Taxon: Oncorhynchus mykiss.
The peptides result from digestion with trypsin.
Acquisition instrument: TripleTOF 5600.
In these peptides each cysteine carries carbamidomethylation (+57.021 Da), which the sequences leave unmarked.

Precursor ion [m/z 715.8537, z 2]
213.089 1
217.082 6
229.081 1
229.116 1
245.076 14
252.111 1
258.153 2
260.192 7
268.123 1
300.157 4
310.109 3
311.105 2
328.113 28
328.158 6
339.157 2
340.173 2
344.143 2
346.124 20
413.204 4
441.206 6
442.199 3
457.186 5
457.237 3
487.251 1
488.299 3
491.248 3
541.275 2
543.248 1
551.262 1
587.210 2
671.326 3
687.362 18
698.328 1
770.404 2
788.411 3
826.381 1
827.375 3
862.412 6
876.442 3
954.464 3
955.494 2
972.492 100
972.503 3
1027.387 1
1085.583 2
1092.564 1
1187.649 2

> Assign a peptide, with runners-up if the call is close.
#1 DETIPSTPVSEQK (prob. 0.99)

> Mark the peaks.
{"217.082": "a2", "245.076": "b2", "328.113": "b3-H2O", "346.124": "b3", "413.204": "internal-PVSE", "491.248": "y4", "687.362": "y6", "770.404": "y7-H2O", "788.411": "y7", "972.503": "y9", "1085.583": "y10"}

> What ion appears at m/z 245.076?
Peak at m/z 245.076, assigned b2: the first 2 residues (DE), charge 1+.